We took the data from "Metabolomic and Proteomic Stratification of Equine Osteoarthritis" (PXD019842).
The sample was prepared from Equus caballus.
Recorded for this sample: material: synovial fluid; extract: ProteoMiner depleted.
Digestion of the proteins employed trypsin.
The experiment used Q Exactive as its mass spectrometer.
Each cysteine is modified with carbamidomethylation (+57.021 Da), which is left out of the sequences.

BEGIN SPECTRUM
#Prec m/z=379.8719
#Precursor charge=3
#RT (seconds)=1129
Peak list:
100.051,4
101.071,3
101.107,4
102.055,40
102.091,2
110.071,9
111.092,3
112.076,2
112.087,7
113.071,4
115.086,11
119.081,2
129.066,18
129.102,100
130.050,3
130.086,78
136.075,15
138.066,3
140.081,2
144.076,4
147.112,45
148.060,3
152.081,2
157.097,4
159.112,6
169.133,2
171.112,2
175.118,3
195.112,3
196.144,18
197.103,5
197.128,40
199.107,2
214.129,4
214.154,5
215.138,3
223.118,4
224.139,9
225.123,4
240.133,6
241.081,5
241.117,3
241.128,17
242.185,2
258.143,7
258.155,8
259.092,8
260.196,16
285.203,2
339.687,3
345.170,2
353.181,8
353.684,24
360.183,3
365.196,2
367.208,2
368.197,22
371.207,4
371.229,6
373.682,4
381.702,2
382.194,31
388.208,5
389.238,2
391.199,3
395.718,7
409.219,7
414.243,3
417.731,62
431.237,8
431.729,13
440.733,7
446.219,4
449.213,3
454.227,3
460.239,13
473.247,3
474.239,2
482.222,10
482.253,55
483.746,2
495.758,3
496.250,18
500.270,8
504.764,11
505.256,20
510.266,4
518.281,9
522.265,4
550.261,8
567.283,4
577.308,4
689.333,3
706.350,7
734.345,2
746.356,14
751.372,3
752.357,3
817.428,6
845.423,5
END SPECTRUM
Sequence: TRYERGVEK
Conf.: 99%
Modified residues: none | Mass error: +0.0 ppm | Share of listed intensity explained: 45% | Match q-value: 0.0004 | Protein: Prothrombin (F2, F7BFJ1) | Measured neutral mass: 1136.594 Da
What each peak is: 101.107 -> immonium K, 102.055 -> immonium E, 112.087 -> immonium R-NH3, 129.102 -> y1-H2O, 130.086 -> y1-NH3, 136.075 -> immonium Y, 147.112 -> y1, 241.128 -> b2-NH3, 258.143 -> y2-H2O, 258.155 -> b2, 345.170 -> b5-NH3++, 353.684 -> b5++, 373.682 -> b6-NH3++, 382.194 -> b6++, 431.729 -> b7++, 440.733 -> y7++, 449.213 -> int RYE, 496.250 -> b8++, 510.266 -> y8-NH3++, 522.265 -> a4, 550.261 -> b4, 689.333 -> b5-NH3, 746.356 -> b6-NH3, 845.423 -> b7-NH3